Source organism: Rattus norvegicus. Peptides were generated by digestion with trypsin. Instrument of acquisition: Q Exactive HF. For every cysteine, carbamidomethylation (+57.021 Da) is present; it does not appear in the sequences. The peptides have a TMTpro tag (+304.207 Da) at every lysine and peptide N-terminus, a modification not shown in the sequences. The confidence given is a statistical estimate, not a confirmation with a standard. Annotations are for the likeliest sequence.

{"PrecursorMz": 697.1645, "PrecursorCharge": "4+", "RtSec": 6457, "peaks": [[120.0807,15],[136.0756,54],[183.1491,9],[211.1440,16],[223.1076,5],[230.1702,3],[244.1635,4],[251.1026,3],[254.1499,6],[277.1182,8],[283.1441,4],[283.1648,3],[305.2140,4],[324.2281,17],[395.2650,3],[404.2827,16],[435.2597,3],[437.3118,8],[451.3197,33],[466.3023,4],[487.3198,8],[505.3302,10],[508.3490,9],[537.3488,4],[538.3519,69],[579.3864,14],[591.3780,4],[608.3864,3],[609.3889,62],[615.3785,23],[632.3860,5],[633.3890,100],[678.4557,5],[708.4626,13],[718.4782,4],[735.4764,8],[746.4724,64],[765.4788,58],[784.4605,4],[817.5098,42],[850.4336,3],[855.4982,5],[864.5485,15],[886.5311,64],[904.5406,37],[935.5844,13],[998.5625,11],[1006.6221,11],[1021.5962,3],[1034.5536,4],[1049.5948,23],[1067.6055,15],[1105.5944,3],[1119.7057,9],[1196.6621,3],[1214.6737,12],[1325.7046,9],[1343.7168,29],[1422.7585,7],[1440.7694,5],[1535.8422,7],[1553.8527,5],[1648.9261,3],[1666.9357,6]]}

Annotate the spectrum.
451.32 y1+; 538.35 y2+; 609.39 y3+; 708.46 y4+; 765.48 y5+; 864.55 y6+; 935.58 y7+; 1006.62 y8+; 1119.71 y9+; 404.28 b1+; 505.33 b2+; 633.39 b3+; 746.47 b4+; 817.51 b5+; 904.54 b6+; 1067.61 b7+; 1214.67 b8+; 1343.72 b9+; 1440.77 b10+; 1553.85 b11+; 1666.94 b12+; 591.38 y3-H2O+; 608.39 y10-NH3++; 487.32 b2-H2O+; 615.38 b3-H2O+; 886.53 b6-H2O+; 1049.59 b7-H2O+; 1196.66 b8-H2O+; 1325.70 b9-H2O+; 1422.76 b10-H2O+; 1535.84 b11-H2O+; 1648.93 b12-H2O+; 718.48 a4+; 183.15 internal-PL-CO; 211.14 internal-PL; 223.11 internal-SY-CO; 251.10 internal-SY; 277.12 internal-FE; 324.23 internal-PLI; 437.31 internal-PLIL; 508.35 internal-PLILA; 579.39 internal-PLILAA; 120.08 imm. F; 136.08 imm. Y; 305.21 whole tag

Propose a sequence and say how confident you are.
VTQLASYFEPLILAAVGVASK [high]

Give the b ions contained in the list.
b1, b2, b3, b4, b5, b6, b7, b8, b9, b10, b11 and b12.

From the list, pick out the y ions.
y1, y2, y3, y4, y5, y6, y7, y8 and y9.

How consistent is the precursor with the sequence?
The m/z should be 697.1644 in theory, so the error is +0.1 ppm.

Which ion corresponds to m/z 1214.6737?
The ion b8+ accounts for m/z 1214.6737: the first 8 residues (VTQLASYF), charge 1+.